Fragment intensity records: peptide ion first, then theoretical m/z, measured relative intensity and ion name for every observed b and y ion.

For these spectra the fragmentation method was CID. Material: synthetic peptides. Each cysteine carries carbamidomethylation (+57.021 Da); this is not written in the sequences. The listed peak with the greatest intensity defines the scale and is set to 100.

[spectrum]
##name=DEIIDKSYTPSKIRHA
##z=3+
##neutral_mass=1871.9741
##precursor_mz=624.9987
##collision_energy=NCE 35
1. 227.114   4 y2
2. 245.077   26 b2
3. 312.701   3 y5 2+
4. 356.217   3 y6 2+
5. 357.687   3 b6 2+
6. 358.161   16 b3
7. 383.215   5 y3
8. 401.203   1 b7 2+
9. 404.743   25 y7 2+
10. 455.267   8 y8 2+
11. 471.245   6 b4
12. 482.735   6 b8 2+
13. 496.299   16 y4
14. 533.259   4 b9 2+
15. 536.799   2 y9 2+
16. 580.315   18 y10 2+
17. 586.272   26 b5
18. 644.362   41 y11 2+
19. 689.348   4 b12 2+
20. 701.875   68 y12 2+
21. 711.426   11 y6
22. 714.367   5 b6
23. 745.891   2 b13 2+
24. 758.418   100 y13 2+
25. 801.399   4 b7
26. 808.479   35 y7
27. 814.960   43 y14 2+
28. 823.941   7 b14 2+
29. 879.481   1 y15 2+
30. 892.471   4 b15 2+
31. 909.526   4 y8
32. 964.462   5 b8
33. 1065.510   7 b9
34. 1072.590   2 y9
35. 1159.622   2 y10

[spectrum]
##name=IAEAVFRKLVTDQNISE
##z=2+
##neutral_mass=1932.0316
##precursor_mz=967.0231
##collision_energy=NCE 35
1. 314.171   3 b3
2. 385.208   4 b4
3. 458.274   1 b8 2+
4. 462.219   3 y4
5. 484.277   4 b5
6. 514.816   2 b9 2+
7. 564.350   1 b10 2+
8. 573.804   5 y10 2+
9. 590.278   16 y5
10. 631.345   5 b6
11. 651.854   3 y11 2+
12. 672.388   16 b12 2+
13. 705.305   6 y6
14. 725.388   5 y12 2+
15. 736.417   6 b13 2+
16. 774.923   10 y13 2+
17. 787.446   25 b7
18. 793.438   32 b14 2+
19. 806.353   16 y7
20. 810.441   20 y14 2+
21. 849.981   64 b15 2+
22. 874.963   7 y15 2+
23. 893.497   100 b16 2+
24. 905.421   14 y8
25. 910.481   10 y16 2+
26. 915.541   37 b8
27. 1018.505   6 y9
28. 1028.625   51 b9
29. 1127.693   89 b10
30. 1146.600   12 y10
31. 1228.741   16 b11
32. 1302.701   15 y11
33. 1343.768   80 b12
34. 1449.770   9 y12
35. 1471.827   7 b13
36. 1548.838   3 y13
37. 1585.870   2 b14
38. 1619.875   2 y14

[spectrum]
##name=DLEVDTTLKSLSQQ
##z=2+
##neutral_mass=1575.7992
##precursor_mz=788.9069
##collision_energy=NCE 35
1. 229.118   2 b2
2. 275.135   6 y2
3. 358.161   14 b3
4. 362.167   37 y3
5. 402.235   7 y7 2+
6. 457.229   11 b4
7. 475.251   6 y4
8. 560.796   2 y10 2+
9. 562.283   33 y5
10. 572.256   7 b5
11. 608.327   2 b11 2+
12. 610.330   3 y11 2+
13. 651.843   5 b12 2+
14. 673.304   18 b6
15. 674.851   12 y12 2+
16. 690.378   79 y6
17. 715.872   18 b13 2+
18. 731.393   3 y13 2+
19. 774.352   15 b7
20. 803.462   32 y7
21. 887.436   53 b8
22. 904.510   21 y8
23. 1005.557   18 y9
24. 1015.531   16 b9
25. 1102.563   17 b10
26. 1120.584   31 y10
27. 1215.647   100 b11
28. 1219.653   13 y11
29. 1302.679   26 b12
30. 1348.695   1 y12
31. 1430.737   34 b13

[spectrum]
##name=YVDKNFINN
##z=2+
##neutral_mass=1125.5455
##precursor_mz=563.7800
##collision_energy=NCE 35
1. 247.104   32 y2
2. 263.139   26 b2
3. 360.188   10 y3
4. 375.201   1 y6 2+
5. 378.166   6 b3
6. 432.714   2 y7 2+
7. 440.732   3 b7 2+
8. 482.248   1 y8 2+
9. 497.753   18 b8 2+
10. 506.261   10 b4
11. 507.256   7 y4
12. 620.304   5 b5
13. 621.299   7 y5
14. 749.394   7 y6
15. 767.372   20 b6
16. 864.421   100 y7
17. 880.456   85 b7
18. 963.489   3 y8
19. 994.499   35 b8

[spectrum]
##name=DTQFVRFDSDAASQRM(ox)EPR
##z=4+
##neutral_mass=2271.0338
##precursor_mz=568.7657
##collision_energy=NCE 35
1. 217.082   2 b2
2. 272.172   5 y2
3. 345.140   2 b3
4. 374.193   2 b6 2+
5. 421.863   1 y11 3+
6. 460.224   3 y7 2+
7. 492.209   5 b4
8. 495.743   3 y8 2+
9. 505.241   3 b8 2+
10. 509.228   1 y13 3+
11. 531.261   11 y9 2+
12. 548.757   15 b9 2+
13. 561.262   5 y14 3+
14. 588.775   7 y10 2+
15. 591.277   3 b5
16. 594.285   39 y15 3+
17. 606.270   1 b10 2+
18. 632.291   8 y11 2+
19. 641.789   2 b11 2+
20. 643.307   96 y16 3+
21. 677.307   4 b12 2+
22. 685.994   100 y17 3+
23. 689.804   5 y12 2+
24. 747.378   2 b6
25. 763.339   7 y13 2+

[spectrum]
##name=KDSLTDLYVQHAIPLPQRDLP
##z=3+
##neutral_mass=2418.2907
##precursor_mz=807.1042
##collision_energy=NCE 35
1. 344.182   2 y3
2. 468.737   1 b8 2+
3. 500.283   1 y4
4. 524.811   2 y9 2+
5. 545.293   5 b5
6. 628.341   5 y5
7. 650.830   17 b11 2+
8. 660.320   6 b6
9. 686.349   39 b12 2+
10. 692.888   5 y12 2+
11. 725.394   15 y6
12. 742.423   3 y13 2+
13. 742.891   76 b13 2+
14. 773.404   6 b7
15. 791.417   2 b14 2+
16. 823.954   3 y14 2+
17. 838.478   2 y7
18. 847.959   7 b15 2+
19. 880.496   9 y15 2+
20. 896.486   2 b16 2+
21. 935.531   100 y8
22. 936.467   41 b8
23. 938.010   2 y16 2+
24. 960.515   2 b17 2+
25. 988.534   5 y17 2+
26. 1035.536   6 b9
27. 1038.565   2 b18 2+
28. 1045.076   2 y18 2+
29. 1048.615   14 y9
30. 1088.592   11 y19 2+
31. 1096.079   2 b19 2+
32. 1119.652   6 y10
33. 1146.105   18 y20 2+
34. 1152.621   8 b20 2+
35. 1163.594   6 b10
36. 1256.711   2 y11
37. 1371.690   1 b12
38. 1484.774   2 b13